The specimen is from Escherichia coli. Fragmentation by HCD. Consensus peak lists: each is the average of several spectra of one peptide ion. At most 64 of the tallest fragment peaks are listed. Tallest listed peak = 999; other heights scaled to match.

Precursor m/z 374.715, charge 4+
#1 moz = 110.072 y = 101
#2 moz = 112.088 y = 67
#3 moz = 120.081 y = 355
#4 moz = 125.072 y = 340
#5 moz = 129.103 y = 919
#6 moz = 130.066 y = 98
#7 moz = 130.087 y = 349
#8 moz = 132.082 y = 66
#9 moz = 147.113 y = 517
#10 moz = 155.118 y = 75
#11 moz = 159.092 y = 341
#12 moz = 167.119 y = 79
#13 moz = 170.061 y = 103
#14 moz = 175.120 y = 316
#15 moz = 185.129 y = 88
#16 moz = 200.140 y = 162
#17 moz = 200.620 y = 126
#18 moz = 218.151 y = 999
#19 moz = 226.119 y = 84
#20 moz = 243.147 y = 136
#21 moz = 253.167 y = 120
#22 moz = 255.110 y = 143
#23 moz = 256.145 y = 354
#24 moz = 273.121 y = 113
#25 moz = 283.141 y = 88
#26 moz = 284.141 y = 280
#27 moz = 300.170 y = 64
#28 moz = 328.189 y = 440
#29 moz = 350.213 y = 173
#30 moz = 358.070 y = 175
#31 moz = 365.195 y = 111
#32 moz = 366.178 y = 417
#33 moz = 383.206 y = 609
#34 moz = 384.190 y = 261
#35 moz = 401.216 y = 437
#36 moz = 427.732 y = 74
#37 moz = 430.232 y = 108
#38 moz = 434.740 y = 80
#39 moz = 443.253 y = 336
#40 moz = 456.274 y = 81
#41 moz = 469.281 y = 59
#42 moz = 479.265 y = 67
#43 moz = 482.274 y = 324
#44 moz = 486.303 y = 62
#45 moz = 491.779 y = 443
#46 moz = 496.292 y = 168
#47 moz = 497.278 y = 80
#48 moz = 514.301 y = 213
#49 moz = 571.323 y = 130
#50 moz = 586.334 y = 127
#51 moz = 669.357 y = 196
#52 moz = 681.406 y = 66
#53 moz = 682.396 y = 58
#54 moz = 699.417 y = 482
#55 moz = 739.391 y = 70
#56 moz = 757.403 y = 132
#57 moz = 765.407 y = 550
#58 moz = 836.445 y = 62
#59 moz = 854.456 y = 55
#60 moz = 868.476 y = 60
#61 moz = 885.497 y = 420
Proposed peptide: KNGTLPWLRPDAK
Posterior probability: 0.99
Monoisotopic mass: 1494.8307 Da | Intensity explained: 75%
Peak assignments:
m/z 147.113: y1 +K
m/z 218.151: y2 +A
m/z 430.232: y4 +PD
m/z 586.334: y5 +R
m/z 699.417: y6 +L
m/z 350.213: y6^2
m/z 885.497: y7 +W
m/z 443.253: y7^2
m/z 491.779: y8^2 +P
m/z 328.189: y8^3
m/z 243.147: b2 +KN
m/z 300.170: b3 +G
m/z 401.216: b4 +T
m/z 514.301: b5 +L
m/z 129.103: y1-H2O
m/z 130.087: y1-NH3
m/z 200.140: y2-H2O
m/z 681.406: y6-H2O
m/z 682.396: y6-NH3
m/z 868.476: y7-NH3
m/z 434.740: y7-NH3^2
m/z 226.119: b2-NH3
m/z 283.141: b3-NH3
m/z 383.206: b4-H2O
m/z 384.190: b4-NH3
m/z 496.292: b5-H2O
m/z 497.278: b5-NH3
m/z 486.303: a5
m/z 255.110: NGT-H2O internal
m/z 256.145: PW-CO internal
m/z 273.121: NGT internal
m/z 284.141: PW internal
m/z 456.274: WLR internal
m/z 482.274: LRPD internal
m/z 765.407: PWLRPD internal
m/z 112.088: Imm-R-NH3
m/z 159.092: Imm-W